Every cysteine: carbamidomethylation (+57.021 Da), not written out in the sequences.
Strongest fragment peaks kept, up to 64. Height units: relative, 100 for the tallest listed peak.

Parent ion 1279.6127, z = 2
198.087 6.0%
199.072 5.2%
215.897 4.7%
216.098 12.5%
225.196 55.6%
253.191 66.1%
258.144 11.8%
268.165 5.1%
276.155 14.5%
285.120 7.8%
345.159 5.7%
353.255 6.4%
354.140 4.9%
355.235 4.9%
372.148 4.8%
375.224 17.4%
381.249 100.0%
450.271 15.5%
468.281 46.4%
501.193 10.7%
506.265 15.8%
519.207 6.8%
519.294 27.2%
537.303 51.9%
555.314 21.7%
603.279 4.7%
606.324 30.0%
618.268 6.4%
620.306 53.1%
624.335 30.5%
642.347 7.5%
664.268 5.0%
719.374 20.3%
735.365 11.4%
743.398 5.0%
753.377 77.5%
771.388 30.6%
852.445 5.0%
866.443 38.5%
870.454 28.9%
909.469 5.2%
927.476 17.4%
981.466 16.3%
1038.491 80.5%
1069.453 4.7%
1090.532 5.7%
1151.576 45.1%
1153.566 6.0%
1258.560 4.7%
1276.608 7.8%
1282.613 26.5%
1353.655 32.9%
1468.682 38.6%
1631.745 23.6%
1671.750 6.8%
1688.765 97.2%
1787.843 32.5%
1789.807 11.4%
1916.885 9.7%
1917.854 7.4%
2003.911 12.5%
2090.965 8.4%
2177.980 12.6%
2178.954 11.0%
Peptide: [+26.0157]-ILQSSSEVGYDAMLGDFVNMVEK (0.90)
Modifications: an acetaldehyde adduct on the N-terminus | Intensity explained: 87% | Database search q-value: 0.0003 | Protein's organism: Mus musculus | Precursor neutral mass: 2557.211 Da | Order taken from the database: I1-L2, E22-K23
Interpreted peaks: internal QS-H2O = 198.087, internal QS = 216.098, a2 = 225.196, b2 = 253.191, y2-H2O = 258.144, y2 = 276.155, internal VNM = 345.159, a3 = 353.255, y3 = 375.224, b3 = 381.249, b4-H2O = 450.271, b4 = 468.281, y4 = 506.265, b5-H2O = 537.303, b5 = 555.314, y5-NH3 = 603.279, y5 = 620.306, b6-H2O = 624.335, b6 = 642.347, y6 = 719.374, a7 = 743.398, b7-H2O = 753.377, b7 = 771.388, b8-H2O = 852.445, y7 = 866.443, b8 = 870.454, b9-H2O = 909.469, b9 = 927.476, y8 = 981.466, y9 = 1038.491, b10 = 1090.532, y10 = 1151.576, b12 = 1276.608, y11 = 1282.613, y12 = 1353.655, y13 = 1468.682, y14 = 1631.745, y15-NH3 = 1671.750, y15 = 1688.765, y16 = 1787.843, y17 = 1916.885, y18 = 2003.911, y20 = 2177.980

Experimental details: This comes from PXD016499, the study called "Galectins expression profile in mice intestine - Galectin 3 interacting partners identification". Organism of origin: Mus musculus. Proteolytic enzyme: trypsin. Note that fragmentation was by HCD.